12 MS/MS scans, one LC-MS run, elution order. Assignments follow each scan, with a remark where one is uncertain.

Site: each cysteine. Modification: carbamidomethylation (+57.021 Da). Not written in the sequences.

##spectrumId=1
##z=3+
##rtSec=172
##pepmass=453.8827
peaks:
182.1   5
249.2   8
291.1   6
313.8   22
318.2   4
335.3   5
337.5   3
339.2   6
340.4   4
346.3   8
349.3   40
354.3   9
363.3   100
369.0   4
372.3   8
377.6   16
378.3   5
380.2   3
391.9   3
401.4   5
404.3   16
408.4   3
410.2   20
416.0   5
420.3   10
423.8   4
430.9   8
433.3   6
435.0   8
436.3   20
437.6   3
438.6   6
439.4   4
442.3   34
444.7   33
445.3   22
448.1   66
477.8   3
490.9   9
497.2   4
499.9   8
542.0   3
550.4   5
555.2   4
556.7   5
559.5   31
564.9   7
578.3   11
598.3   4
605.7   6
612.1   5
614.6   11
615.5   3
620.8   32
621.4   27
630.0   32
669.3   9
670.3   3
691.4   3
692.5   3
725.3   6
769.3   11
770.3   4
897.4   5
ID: unassigned
Measured neutral mass: 1358.626 Da

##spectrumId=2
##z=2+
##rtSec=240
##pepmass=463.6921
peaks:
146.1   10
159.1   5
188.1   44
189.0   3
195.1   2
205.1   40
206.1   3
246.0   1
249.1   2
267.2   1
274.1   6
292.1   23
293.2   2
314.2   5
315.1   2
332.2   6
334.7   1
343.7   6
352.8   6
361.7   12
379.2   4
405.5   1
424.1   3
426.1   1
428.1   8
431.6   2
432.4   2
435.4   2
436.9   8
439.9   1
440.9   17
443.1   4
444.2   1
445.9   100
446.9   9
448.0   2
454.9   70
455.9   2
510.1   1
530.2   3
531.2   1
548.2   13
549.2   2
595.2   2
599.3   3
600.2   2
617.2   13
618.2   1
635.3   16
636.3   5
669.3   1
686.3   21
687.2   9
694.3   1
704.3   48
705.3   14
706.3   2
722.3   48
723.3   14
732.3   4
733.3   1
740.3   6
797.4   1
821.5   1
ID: GHHESSSW
Confidence: fairly confident, 95%
Also possible: none
Formula: C39H51N13O14; Mass error: +1.9 ppm; From protein: Hornerin (HRNR, Q86YZ3); Measured neutral mass: 925.370 Da
Matched peaks:
m/z 159.1: W immonium
m/z 188.1: y1-NH3
m/z 205.1: y1
m/z 274.1: y2-H2O
m/z 292.1: y2
m/z 314.2: b3-H2O
m/z 332.2: b3
m/z 361.7: b7^2+
m/z 379.2: y3
m/z 443.1: b4-H2O
m/z 444.2: b4-H2O 13C
m/z 454.9: p-H2O^2+
m/z 530.2: b5-H2O
m/z 531.2: b5-H2O 13C
m/z 548.2: b5
m/z 549.2: b5 13C
m/z 617.2: b6-H2O
m/z 618.2: b6-H2O 13C
m/z 635.3: b6
m/z 636.3: b6 13C
m/z 704.3: b7-H2O
m/z 705.3: b7-H2O 13C
m/z 722.3: b7
m/z 723.3: b7 13C
m/z 732.3: y6
m/z 733.3: y6 13C

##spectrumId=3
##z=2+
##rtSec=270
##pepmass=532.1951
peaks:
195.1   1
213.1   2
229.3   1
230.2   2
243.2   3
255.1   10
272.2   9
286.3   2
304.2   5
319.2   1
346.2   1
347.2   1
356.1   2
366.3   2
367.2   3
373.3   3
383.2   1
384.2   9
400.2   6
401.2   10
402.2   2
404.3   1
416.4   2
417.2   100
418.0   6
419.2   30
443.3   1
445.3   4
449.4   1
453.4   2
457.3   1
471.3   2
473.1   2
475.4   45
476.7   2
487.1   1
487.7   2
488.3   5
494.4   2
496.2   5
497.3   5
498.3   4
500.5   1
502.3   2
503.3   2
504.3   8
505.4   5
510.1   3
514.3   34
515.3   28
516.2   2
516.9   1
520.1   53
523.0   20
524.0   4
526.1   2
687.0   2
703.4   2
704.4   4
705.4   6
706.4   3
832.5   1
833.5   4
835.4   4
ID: unknown
Measured neutral mass: 1062.376 Da

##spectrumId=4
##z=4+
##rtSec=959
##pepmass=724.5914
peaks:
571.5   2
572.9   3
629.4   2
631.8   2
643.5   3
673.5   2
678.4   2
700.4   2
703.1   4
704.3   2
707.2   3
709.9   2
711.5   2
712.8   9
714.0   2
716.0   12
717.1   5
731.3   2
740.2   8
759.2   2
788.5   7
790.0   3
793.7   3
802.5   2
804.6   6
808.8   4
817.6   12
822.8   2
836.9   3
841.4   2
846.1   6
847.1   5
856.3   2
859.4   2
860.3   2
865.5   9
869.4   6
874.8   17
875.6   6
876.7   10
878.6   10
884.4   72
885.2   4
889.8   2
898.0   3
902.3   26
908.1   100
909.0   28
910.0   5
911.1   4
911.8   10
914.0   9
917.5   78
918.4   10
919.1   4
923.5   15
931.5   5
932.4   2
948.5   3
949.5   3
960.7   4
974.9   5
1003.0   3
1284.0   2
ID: unknown
Measured neutral mass: 2894.336 Da

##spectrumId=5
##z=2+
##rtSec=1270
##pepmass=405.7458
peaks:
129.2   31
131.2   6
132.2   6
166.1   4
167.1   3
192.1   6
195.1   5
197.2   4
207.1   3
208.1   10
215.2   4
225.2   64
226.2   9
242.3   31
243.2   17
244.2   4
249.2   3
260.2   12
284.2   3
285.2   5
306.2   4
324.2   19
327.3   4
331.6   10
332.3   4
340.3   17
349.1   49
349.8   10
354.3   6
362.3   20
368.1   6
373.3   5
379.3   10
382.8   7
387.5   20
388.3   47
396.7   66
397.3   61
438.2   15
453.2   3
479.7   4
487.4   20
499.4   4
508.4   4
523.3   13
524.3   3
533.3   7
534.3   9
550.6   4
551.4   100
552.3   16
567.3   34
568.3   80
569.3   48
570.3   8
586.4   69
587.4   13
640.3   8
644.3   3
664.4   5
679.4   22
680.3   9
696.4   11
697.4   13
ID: SHVNIKL
Confidence: confident, 98%
Also possible: none
Formula: C36H63N11O10; Mass error: +1.4 ppm; From protein: Secreted and transmembrane protein 1 (SECTM1, Q8WVN6); Measured neutral mass: 809.477 Da
Matched peaks:
m/z 132.2: y1
m/z 197.2: a2
m/z 207.1: b2-H2O
m/z 225.2: b2
m/z 242.3: y2-H2O
m/z 260.2: y2
m/z 306.2: b3-H2O
m/z 324.2: b3
m/z 340.3: b6^2+
m/z 362.3: y6^2+
m/z 373.3: y3
m/z 396.7: p-H2O^2+
m/z 438.2: b4
m/z 487.4: y4
m/z 523.3: a5
m/z 533.3: b5-H2O
m/z 534.3: b5-NH3
m/z 551.4: b5
m/z 552.3: b5 13C
m/z 586.4: y5
m/z 587.4: y5 13C
m/z 679.4: b6
m/z 680.3: b6 13C

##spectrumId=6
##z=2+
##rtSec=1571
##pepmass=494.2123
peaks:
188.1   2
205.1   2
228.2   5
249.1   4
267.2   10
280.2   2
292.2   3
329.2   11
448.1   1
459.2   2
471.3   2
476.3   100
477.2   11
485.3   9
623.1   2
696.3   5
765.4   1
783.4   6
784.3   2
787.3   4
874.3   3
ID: LSDDHGASW
Confidence: fairly confident, 90%
Also possible: none
Formula: C42H58N12O16; Mass error: +0.7 ppm; From protein: Sialidase-1 (NEU1, Q99519); Measured neutral mass: 986.410 Da
Matched peaks:
m/z 188.1: y1-NH3
m/z 205.1: y1
m/z 292.2: y2
m/z 485.3: p-H2O^2+
m/z 696.3: b7
m/z 765.4: b8-H2O
m/z 783.4: b8
m/z 784.3: b8 13C
m/z 787.3: y7
m/z 874.3: y8

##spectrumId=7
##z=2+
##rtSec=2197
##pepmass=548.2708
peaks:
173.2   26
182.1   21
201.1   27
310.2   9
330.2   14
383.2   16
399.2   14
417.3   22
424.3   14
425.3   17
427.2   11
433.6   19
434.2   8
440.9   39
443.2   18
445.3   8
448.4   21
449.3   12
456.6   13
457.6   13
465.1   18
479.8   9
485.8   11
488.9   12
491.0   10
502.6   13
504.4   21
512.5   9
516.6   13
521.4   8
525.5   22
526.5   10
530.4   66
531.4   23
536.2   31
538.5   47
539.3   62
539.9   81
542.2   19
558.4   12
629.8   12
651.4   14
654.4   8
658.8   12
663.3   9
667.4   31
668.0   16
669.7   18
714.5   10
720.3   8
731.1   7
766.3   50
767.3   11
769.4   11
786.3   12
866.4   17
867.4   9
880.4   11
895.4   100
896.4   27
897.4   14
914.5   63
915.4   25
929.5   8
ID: SLEDLNNKY
Confidence: confident, 99%
Also possible: none
Formula: C47H74N12O18; Mass error: +2.4 ppm; From protein: Complement C5 (C5, P01031); Measured neutral mass: 1094.527 Da
Matched peaks:
m/z 173.2: a2
m/z 182.1: y1
m/z 201.1: b2
m/z 310.2: y2
m/z 330.2: b3
m/z 424.3: y3
m/z 427.2: b4-H2O
m/z 445.3: b4
m/z 448.4: y7^2+
m/z 539.3: p-H2O^2+
m/z 558.4: b5
m/z 651.4: y5
m/z 654.4: b6-H2O
m/z 766.3: y6
m/z 767.3: y6 13C
m/z 769.4: b7-NH3
m/z 786.3: b7
m/z 895.4: y7
m/z 896.4: y7 13C
m/z 914.5: b8
m/z 915.4: b8 13C

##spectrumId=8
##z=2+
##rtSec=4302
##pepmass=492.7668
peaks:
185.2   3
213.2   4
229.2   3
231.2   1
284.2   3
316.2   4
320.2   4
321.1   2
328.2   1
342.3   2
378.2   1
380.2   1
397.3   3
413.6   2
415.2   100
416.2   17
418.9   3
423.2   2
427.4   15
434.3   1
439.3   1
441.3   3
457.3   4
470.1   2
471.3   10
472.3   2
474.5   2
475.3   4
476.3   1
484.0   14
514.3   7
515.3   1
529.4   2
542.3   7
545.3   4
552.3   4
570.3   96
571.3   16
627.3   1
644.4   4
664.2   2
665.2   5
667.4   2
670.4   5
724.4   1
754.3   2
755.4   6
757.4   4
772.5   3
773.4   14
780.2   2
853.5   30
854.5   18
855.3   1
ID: VIEEVPGEL
Confidence: confident, 98%
Also possible: none
Formula: C44H73N9O16; Mass error: +1.5 ppm; Measured neutral mass: 983.519 Da
Matched peaks:
m/z 185.2: a2
m/z 213.2: b2
m/z 397.3: y4-H2O
m/z 415.2: y4
m/z 416.2: y4 13C
m/z 471.3: b4
m/z 472.3: b4 13C
m/z 484.0: p-H2O^2+
m/z 514.3: y5
m/z 515.3: y5 13C
m/z 542.3: a5
m/z 552.3: b5-H2O
m/z 570.3: b5
m/z 571.3: b5 13C
m/z 772.5: y7
m/z 853.5: b8
m/z 854.5: b8 13C

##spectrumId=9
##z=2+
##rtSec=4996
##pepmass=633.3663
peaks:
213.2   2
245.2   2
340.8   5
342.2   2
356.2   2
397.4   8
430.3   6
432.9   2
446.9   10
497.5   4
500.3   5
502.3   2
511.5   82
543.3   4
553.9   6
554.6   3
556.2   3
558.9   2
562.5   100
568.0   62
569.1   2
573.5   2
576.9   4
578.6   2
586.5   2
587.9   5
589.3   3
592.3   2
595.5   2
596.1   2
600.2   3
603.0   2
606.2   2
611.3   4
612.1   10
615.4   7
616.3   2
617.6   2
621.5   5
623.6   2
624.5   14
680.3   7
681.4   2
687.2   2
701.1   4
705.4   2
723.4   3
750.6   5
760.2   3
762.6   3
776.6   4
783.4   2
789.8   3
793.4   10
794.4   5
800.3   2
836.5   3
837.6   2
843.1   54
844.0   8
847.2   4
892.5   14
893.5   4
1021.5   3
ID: SRADIHLVELL
Confidence: fairly confident, 95%
Also possible: none
Formula: C56H96N16O17; Mass error: +3.2 ppm; Measured neutral mass: 1264.718 Da
Matched peaks:
m/z 245.2: y2
m/z 356.2: y3-H2O
m/z 397.4: b7^2+
m/z 430.3: b4
m/z 446.9: b8^2+
m/z 511.5: b9^2+ or y9^2+
m/z 543.3: b5
m/z 568.0: b10^2+
m/z 624.5: p-H2O^2+
m/z 680.3: b6
m/z 681.4: b6 13C
m/z 705.4: y6-H2O
m/z 723.4: y6
m/z 793.4: b7
m/z 794.4: b7 13C
m/z 836.5: y7
m/z 837.6: y7 13C
m/z 892.5: b8
m/z 893.5: b8 13C
m/z 1021.5: b9

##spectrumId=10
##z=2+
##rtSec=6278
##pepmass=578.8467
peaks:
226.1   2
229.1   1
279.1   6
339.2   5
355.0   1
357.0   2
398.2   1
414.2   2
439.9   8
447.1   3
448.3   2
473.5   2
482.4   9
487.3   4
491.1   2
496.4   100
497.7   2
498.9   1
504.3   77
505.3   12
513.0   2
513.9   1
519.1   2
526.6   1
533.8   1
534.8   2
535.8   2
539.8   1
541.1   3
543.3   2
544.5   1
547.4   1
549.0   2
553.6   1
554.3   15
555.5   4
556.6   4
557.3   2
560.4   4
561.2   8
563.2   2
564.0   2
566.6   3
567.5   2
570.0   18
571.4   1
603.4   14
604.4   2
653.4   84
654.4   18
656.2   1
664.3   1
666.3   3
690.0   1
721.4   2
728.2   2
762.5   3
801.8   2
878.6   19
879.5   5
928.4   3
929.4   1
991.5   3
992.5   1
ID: RGALGVVPQLF
Confidence: fairly confident, 95%
Also possible: none
Formula: C54H89N15O13; Mass error: +2.1 ppm; From protein: Solute carrier family 2, facilitated glucose transporter member 5 (SLC2A5, P22732); Measured neutral mass: 1155.679 Da
Matched peaks:
m/z 279.1: y2
m/z 439.9: b9^2+
m/z 496.4: b10^2+
m/z 504.3: y4
m/z 505.3: y4 13C
m/z 554.3: b6
m/z 555.5: b6 13C
m/z 570.0: p-H2O^2+
m/z 603.4: y5
m/z 604.4: y5 13C
m/z 653.4: b7
m/z 654.4: b7 13C
m/z 878.6: b9
m/z 879.5: b9 13C
m/z 991.5: b10
m/z 992.5: b10 13C

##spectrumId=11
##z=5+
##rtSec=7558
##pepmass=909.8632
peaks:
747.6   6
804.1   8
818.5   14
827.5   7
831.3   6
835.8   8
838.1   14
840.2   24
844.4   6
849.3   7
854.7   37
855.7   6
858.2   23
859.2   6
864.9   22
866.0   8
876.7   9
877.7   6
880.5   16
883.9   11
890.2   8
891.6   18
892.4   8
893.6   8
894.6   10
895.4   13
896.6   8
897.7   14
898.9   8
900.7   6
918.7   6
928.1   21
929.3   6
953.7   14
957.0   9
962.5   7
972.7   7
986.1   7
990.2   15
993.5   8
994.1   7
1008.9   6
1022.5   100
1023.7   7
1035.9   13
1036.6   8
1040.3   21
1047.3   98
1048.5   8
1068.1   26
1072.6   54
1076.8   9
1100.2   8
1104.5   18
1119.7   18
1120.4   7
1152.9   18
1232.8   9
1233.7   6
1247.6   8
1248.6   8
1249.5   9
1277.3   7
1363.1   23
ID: unidentified
Measured neutral mass: 4544.280 Da

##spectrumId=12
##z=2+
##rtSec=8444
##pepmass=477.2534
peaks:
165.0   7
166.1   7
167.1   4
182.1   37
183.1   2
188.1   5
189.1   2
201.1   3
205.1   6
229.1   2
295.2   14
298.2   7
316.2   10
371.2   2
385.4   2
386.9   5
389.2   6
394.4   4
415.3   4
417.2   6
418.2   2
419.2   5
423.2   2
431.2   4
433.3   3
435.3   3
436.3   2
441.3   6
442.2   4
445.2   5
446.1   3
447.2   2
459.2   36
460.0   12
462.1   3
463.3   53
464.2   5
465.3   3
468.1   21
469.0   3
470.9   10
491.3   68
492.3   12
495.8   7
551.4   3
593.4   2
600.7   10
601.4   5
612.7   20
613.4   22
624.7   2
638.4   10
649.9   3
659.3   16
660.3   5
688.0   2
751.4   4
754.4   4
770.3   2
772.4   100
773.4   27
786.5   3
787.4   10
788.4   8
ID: DSLFPVIY
Confidence: confident, 98%
Also possible: none
Formula: C47H68N8O13; Mass error: +1.7 ppm; From protein: Glypican-3 (GPC3, P51654); Measured neutral mass: 952.492 Da
Matched peaks:
m/z 182.1: y1
m/z 295.2: y2
m/z 298.2: b3-H2O
m/z 316.2: b3
m/z 394.4: y3
m/z 435.3: a4
m/z 445.2: b4-H2O
m/z 463.3: b4
m/z 464.2: b4 13C
m/z 468.1: p-H2O^2+
m/z 491.3: y4
m/z 492.3: y4 13C
m/z 638.4: y5
m/z 659.3: b6
m/z 660.3: b6 13C
m/z 751.4: y6
m/z 754.4: b7-H2O
m/z 772.4: b7
m/z 773.4: b7 13C

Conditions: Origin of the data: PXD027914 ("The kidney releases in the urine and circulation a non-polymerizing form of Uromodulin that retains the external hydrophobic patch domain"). Organism: Homo sapiens. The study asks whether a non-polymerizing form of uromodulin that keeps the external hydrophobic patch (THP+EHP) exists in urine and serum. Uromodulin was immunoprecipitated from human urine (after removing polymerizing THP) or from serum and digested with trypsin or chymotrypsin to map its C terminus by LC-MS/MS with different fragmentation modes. Conditions of this sample: method: Orbitrap Fusion Lumos, chymotrypsin digest, CID. Peptides were generated by digestion with chymotrypsin. Method used for fragmentation: CID. Fragment m/z values are accurate only to about 0.5.